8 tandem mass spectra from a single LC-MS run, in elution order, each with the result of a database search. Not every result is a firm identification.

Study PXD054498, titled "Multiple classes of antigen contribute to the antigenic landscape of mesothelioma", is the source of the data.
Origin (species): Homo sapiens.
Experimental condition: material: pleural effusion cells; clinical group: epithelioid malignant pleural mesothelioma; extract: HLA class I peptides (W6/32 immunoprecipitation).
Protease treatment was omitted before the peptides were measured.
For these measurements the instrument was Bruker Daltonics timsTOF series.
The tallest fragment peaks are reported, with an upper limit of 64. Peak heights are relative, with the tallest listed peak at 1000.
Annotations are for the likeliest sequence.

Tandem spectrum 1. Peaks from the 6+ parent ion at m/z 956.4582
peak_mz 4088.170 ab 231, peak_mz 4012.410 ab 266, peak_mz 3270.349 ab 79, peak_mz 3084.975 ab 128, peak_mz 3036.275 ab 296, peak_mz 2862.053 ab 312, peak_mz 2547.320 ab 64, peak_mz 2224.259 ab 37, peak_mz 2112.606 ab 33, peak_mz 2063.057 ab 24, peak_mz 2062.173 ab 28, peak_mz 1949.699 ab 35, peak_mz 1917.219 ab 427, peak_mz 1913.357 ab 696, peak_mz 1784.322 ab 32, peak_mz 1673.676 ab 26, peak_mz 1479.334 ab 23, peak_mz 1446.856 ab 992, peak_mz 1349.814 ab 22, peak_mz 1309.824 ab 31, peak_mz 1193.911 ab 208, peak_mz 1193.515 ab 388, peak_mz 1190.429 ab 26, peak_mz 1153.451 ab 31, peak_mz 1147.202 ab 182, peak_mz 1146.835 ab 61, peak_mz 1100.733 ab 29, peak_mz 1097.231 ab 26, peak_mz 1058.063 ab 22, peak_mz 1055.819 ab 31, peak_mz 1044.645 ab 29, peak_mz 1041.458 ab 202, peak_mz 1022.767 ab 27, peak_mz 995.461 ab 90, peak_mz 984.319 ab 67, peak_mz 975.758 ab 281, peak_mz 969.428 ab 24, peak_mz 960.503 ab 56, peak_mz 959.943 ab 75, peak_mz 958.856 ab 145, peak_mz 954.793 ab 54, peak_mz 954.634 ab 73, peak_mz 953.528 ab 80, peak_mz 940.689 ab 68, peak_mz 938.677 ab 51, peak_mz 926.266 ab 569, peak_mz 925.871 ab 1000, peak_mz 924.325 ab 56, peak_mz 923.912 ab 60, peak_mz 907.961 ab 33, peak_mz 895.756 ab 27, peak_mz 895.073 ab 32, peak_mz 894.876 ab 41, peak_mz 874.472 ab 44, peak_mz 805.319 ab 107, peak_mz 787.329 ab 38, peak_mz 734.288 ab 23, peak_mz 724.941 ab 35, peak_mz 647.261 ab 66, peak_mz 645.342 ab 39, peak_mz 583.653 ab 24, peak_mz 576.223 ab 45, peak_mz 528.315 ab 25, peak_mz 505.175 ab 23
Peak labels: no ion series assigned
Top hit: no peptide assigned

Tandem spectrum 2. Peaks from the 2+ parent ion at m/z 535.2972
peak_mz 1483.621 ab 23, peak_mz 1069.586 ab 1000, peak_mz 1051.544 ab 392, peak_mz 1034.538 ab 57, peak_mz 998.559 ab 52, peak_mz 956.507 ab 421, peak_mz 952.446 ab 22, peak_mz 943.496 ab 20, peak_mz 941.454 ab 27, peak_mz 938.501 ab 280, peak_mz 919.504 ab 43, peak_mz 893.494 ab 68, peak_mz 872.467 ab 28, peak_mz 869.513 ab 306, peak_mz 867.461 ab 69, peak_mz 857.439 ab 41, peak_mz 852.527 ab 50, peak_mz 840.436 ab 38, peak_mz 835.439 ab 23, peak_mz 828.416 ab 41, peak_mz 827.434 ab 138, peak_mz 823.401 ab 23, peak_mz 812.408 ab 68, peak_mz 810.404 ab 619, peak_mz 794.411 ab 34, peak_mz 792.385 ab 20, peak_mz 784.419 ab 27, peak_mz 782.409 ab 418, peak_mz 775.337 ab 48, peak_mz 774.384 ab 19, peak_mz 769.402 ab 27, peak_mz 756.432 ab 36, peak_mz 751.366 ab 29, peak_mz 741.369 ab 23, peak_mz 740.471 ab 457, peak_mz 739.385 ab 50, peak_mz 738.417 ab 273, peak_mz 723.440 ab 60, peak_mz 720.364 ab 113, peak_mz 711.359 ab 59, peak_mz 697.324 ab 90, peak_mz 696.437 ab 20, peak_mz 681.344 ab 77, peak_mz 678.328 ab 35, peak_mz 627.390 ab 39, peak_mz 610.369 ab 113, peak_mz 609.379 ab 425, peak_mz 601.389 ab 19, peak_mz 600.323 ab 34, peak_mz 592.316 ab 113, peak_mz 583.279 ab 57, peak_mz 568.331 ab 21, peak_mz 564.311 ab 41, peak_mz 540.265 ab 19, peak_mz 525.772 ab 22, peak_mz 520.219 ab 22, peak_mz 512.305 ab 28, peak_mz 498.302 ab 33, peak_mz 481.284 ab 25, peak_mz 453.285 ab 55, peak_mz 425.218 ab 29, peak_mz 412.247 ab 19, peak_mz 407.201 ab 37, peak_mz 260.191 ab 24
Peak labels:
1069.586,parent
810.404,b8
740.471,y7
609.379,internal-PRGGLK
782.409,a8
869.513,y8
938.501,b9
697.324,b7
723.440,y7-NH3
583.279,b5
998.559,y9
481.284,internal-PRGGL
260.191,y2
792.385,b8-H2O
Top hit: AEEPRGGLKI
ID confidence: secure, 98%
Chemical formula: C46H80N14O15 | Precursor error: -12.1 ppm | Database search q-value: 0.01 | Species: Homo sapiens | Order not shown by the fragments: P4-R5

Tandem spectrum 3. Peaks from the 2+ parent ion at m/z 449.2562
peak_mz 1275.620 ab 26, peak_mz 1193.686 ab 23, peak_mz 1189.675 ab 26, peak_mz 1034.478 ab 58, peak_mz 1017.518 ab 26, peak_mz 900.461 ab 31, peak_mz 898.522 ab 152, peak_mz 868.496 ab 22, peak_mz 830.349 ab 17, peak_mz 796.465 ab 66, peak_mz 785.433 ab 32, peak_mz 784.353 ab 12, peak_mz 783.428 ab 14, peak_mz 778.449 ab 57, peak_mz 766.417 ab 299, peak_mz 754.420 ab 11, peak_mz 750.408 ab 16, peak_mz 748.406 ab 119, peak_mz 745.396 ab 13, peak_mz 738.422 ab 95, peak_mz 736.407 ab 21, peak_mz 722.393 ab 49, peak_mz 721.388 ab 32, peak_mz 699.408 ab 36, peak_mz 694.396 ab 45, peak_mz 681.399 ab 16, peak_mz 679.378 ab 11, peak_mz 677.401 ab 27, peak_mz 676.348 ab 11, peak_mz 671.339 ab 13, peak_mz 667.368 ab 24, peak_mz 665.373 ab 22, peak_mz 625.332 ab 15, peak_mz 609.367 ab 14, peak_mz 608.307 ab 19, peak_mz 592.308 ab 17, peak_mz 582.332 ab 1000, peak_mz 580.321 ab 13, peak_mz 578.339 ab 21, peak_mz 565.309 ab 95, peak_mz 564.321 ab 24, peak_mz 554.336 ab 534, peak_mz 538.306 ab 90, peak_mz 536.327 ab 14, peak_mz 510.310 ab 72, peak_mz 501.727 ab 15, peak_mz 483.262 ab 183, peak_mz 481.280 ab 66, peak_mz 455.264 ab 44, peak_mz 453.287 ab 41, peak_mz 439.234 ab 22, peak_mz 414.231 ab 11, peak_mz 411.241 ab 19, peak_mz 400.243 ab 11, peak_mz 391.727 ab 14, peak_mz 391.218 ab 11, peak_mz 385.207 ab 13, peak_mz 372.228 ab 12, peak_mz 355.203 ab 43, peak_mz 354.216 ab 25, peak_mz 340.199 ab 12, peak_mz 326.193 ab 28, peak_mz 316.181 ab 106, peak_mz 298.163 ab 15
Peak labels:
582.332,b5
554.336,a5
766.417,b7
483.262,b4
748.406,b7-H2O
316.181,y3
738.422,a7
565.309,b5-NH3
481.280,internal-PRQV
796.465,y7
778.449,y7-H2O
455.264,a4
355.203,b3
699.408,y6
564.321,b5-H2O
665.373,internal-PRQVPS
578.339,internal-PRQVP
681.399,y6-H2O
298.163,y3-H2O
340.199,b6 2+
679.378,b6
Top hit: TPRQVPSL
ID confidence: secure, 99%
Chemical formula: C39H68N12O12 | Precursor error: -11.3 ppm | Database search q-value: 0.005 | Species: Homo sapiens | Order not shown by the fragments: none

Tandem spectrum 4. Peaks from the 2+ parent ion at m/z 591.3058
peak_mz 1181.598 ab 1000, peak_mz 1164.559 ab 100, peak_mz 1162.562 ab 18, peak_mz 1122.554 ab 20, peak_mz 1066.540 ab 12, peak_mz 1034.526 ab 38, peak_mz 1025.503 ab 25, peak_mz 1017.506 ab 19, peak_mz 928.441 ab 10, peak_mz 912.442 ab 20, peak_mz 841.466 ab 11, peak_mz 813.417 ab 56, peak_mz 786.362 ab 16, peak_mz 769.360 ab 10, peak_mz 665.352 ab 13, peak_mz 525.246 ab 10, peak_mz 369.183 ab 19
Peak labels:
1181.598,parent
813.417,y6
1025.503,y8
369.183,b3
928.441,y7
Top hit: RPDYRNITF
ID confidence: probable, 90%
Chemical formula: C53H80N16O15 | Precursor error: -1.6 ppm | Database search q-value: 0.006 | Species: Homo sapiens | Order not shown by the fragments: Y4-F9

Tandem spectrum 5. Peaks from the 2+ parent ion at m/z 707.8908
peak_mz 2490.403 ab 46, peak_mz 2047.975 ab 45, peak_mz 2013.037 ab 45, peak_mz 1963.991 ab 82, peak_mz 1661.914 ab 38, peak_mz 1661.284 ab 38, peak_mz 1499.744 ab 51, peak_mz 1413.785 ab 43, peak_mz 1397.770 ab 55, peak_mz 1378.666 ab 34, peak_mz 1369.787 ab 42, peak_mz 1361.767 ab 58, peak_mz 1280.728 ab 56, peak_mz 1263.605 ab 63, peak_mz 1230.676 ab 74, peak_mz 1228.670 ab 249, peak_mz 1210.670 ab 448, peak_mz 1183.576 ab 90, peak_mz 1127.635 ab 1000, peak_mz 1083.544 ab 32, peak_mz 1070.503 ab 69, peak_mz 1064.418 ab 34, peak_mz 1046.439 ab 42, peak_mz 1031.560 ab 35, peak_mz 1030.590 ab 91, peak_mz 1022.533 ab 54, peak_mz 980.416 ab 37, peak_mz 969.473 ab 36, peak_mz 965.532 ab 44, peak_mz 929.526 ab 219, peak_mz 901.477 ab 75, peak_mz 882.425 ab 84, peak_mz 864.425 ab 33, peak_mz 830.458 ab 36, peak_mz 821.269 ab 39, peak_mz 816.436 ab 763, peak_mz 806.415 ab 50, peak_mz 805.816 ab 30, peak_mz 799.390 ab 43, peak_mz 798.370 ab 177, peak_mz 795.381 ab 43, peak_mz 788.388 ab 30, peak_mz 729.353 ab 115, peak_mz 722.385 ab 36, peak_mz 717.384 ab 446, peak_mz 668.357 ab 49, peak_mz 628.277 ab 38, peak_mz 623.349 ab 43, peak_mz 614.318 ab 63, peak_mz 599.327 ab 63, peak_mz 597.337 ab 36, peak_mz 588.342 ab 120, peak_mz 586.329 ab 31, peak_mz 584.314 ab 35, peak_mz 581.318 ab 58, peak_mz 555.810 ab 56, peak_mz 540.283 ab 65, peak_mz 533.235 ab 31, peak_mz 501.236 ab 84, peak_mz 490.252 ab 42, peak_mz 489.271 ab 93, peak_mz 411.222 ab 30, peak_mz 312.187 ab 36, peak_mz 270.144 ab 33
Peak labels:
1127.635,y10
816.436,y7
1210.670,y11-H2O
717.384,y6
1228.670,y11
929.526,y8
588.342,y5
489.271,y4
1030.590,y9
599.327,b6
581.318,b6-H2O
555.810,y10-NH3 2+
799.390,y7-NH3
312.187,internal-PTL
270.144,b3-H2O
Top hit: VSTPTLVEVSRNL
ID confidence: secure, 99%
Chemical formula: C61H107N17O21 | Precursor error: -11.1 ppm | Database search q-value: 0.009 | Species: Homo sapiens | Order not shown by the fragments: V1-S2, S10-L13

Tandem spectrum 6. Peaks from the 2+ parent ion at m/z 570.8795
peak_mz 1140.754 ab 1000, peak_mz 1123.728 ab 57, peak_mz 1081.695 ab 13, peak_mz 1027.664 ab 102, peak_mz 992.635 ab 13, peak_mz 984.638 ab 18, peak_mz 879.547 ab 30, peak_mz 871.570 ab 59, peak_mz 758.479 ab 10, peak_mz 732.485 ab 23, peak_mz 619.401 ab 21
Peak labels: no ion series assigned
Top hit: no confident match

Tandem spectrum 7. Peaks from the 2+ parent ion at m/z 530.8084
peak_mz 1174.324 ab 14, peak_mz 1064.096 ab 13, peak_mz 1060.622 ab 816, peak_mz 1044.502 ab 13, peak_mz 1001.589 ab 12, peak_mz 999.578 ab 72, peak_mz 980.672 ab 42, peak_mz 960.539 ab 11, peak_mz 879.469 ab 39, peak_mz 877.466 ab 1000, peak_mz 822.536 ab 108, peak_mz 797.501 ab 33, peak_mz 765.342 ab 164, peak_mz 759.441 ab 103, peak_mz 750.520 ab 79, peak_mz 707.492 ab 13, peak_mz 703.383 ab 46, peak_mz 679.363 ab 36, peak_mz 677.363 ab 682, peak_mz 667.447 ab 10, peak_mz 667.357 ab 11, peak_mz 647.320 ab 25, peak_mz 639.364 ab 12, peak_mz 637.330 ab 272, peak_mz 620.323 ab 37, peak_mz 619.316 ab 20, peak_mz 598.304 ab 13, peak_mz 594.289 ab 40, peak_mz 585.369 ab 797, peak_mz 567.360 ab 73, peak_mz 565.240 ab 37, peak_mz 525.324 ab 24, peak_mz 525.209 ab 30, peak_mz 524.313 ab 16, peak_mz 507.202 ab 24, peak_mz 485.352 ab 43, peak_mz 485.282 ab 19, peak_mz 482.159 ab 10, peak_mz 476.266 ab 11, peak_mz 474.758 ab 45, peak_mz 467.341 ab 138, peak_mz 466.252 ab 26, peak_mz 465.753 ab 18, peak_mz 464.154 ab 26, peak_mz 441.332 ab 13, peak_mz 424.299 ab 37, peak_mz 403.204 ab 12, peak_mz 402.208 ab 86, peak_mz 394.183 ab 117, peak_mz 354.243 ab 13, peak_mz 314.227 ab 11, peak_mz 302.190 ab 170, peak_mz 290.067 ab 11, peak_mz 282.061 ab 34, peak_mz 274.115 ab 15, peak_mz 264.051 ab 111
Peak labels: no ion series assigned
Top hit: none found

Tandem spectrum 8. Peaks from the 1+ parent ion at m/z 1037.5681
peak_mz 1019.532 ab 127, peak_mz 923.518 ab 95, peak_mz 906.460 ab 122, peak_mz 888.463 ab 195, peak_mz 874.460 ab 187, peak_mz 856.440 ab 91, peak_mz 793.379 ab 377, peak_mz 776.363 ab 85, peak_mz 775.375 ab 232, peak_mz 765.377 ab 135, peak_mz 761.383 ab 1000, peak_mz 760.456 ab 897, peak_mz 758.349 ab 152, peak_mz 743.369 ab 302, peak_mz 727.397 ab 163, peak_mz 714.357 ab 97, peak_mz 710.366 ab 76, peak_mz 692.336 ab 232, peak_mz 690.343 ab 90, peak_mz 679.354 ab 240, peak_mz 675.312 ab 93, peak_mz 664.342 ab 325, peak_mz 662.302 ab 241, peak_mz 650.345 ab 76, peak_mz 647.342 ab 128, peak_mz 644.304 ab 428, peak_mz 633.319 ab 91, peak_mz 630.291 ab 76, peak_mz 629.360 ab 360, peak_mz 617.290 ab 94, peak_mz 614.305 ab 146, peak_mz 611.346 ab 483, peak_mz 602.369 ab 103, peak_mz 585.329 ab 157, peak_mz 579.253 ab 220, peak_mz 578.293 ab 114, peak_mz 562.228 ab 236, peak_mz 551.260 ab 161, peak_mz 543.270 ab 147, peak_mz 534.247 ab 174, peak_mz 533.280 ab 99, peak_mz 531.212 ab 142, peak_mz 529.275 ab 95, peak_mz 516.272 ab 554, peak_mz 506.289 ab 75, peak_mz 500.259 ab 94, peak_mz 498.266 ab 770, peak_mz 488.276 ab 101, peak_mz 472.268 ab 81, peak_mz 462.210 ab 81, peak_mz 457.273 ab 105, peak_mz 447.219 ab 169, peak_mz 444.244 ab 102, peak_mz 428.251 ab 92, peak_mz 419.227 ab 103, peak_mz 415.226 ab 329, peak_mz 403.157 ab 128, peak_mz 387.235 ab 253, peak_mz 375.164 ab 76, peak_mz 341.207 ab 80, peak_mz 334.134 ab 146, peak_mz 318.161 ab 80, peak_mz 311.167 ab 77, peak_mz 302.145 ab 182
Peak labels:
760.456,y7
516.272,internal-PGFLT
793.379,b7
629.360,internal-PGFLTI
415.226,internal-PGFL
664.342,a6
562.228,b5-NH3
775.375,b7-H2O
692.336,b6
579.253,b5
888.463,b8-H2O
302.145,internal-PGF
551.260,a5
906.460,b8
419.227,internal-GFLT
923.518,y8
675.312,b6-NH3
776.363,b7-NH3
375.164,b3
Top hit: NYPGFLTIL
ID confidence: secure, 98%
Chemical formula: C51H76N10O13 | Precursor error: +1.4 ppm | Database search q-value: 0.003 | Species: Homo sapiens | Order not shown by the fragments: G4-F5